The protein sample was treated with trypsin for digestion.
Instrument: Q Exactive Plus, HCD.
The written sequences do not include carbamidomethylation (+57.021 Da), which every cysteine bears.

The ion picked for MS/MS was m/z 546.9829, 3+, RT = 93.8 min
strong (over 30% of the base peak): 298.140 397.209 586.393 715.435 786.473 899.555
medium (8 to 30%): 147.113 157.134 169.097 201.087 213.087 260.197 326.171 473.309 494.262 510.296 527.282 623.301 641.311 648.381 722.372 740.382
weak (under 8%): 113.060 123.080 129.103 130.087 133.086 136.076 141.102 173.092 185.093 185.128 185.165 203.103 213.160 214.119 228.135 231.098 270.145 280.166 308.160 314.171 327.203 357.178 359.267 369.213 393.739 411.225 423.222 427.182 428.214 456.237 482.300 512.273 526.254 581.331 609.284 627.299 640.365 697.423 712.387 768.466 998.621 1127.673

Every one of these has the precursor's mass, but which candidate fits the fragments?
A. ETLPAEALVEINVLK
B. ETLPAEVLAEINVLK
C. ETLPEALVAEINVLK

Which one? B, ETLPAEVLAEINVLK.

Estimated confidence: 99%
Ions assigned:
147.113	y1
260.197	y2
359.267	y3
473.309	y4
586.393	y5
715.435	y6
786.473	y7
393.739	y7(2+)
899.555	y8
998.621	y9
1127.673	y10
648.381	y12(2+)
231.098	b2
512.273	b5
641.311	b6
740.382	b7
129.103	y1-H2O
130.087	y1-NH3
697.423	y6-H2O
768.466	y7-H2O
213.087	b2-H2O
326.171	b3-H2O
423.222	b4-H2O
494.262	b5-H2O
623.301	b6-H2O
722.372	b7-H2O
203.103	a2
712.387	a7
141.102	internal PA-CO
157.134	internal LA-CO
169.097	internal PA
173.092	internal AE-CO
185.128	internal LA
185.165	internal VL-CO
201.087	internal AE
213.160	internal VL
214.119	internal NV
228.135	internal IN
298.140	internal PAE
314.171	internal LAE
327.203	internal INV
357.178	internal EIN
397.209	internal PAEV
411.225	internal LPAE
428.214	internal AEIN
510.296	internal PAEVL
581.331	internal PAEVLA